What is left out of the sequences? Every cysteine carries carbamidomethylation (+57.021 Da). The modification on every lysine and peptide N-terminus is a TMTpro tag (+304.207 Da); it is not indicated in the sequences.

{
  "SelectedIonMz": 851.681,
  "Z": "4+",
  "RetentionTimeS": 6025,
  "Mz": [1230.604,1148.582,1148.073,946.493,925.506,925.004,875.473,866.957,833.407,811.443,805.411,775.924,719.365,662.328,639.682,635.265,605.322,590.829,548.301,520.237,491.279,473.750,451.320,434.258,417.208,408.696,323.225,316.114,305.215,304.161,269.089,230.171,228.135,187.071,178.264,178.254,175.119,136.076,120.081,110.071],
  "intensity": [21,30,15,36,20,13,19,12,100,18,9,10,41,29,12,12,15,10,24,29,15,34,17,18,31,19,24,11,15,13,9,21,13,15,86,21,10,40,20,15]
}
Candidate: EGGGNNLYGEEMVQALEQLKDSEER
Assignment confidence: almost certain
Monoisotopic mass: 3402.6859 Da; Bond coverage: 17 of 24; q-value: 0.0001; Neutral mass: 3402.695 Da; Residues whose order the peaks leave open: G9-M12, L16-Q18, L19-K20, S22-E23
Marked peaks: imm. Y (136.076) | y1 (175.119) | internal-GE (187.071) | internal-NL (228.135) | y2 (304.161) | tag ion (305.215) | internal-GEE (316.114) | b1 (434.258) | b2 (491.279) | y4 (520.237) | b3 (548.301) | y7(2+) (590.829) | b4 (605.322) | y5 (635.265) | b5 (719.365) | y10(2+) (775.924) | a6 (805.411) | y11(2+) (811.443) | b6 (833.407) | y12-NH3(2+) (866.957) | y12(2+) (875.473) | y13(2+) (925.004) | y13(2+)+i (925.506) | b7 (946.493) | y17(2+) (1148.073) | y17(2+)+i (1148.582)

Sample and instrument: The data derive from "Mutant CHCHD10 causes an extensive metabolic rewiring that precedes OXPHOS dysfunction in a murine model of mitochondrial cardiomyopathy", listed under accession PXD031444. The sample comes from Mus musculus. Protease: trypsin. Spectra were recorded on Orbitrap Fusion Lumos using HCD fragmentation.